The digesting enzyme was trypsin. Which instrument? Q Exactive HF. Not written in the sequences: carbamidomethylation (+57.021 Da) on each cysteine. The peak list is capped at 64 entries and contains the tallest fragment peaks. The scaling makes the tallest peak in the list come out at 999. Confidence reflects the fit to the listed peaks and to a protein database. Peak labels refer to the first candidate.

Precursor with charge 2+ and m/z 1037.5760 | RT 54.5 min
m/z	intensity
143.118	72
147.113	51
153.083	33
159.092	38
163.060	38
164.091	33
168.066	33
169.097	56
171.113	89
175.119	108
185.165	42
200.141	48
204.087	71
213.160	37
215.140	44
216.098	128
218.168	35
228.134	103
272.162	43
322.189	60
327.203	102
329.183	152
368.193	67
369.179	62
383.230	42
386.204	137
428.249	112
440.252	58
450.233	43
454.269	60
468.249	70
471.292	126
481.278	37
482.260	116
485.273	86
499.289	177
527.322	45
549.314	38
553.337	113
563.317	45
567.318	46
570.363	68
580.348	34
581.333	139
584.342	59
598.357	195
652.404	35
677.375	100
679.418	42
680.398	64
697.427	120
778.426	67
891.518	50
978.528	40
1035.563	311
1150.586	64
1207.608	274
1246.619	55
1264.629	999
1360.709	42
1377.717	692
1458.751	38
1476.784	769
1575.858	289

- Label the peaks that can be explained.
  y13: 1264.629
y15: 1476.784
y14: 1377.717
y10: 1035.563
y16: 1575.858
y12: 1207.608
b6: 598.357
b5: 499.289
int(ITN): 329.183
b6-NH3: 581.333
b4: 386.204
int(TN): 216.098
a5: 471.292
b7: 697.427
b5-NH3: 482.260
int(TNLV): 428.249
y1: 175.119
int(NL): 228.134
int(NLV): 327.203
y6: 677.375
b2: 171.113
a2: 143.118
a6: 570.363
b4-H2O: 368.193
y7: 778.426
b7-NH3: 680.398
y11: 1150.586
b4-NH3: 369.179
y2: 322.189
y13-H2O: 1246.619
int(NL-CO): 200.141
int(IT): 215.140
b3: 272.162
b7-H2O: 679.418
int(LV-CO): 185.165
y4: 549.314
b5-H2O: 481.278
int(LV): 213.160
b6-H2O: 580.348

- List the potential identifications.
  GITNLVVIGGDGSLTGANLFR, probability 99%

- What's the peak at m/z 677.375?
  m/z 677.375 is assigned as y6, that is, the last 6 residues (GANLFR), charge 1+.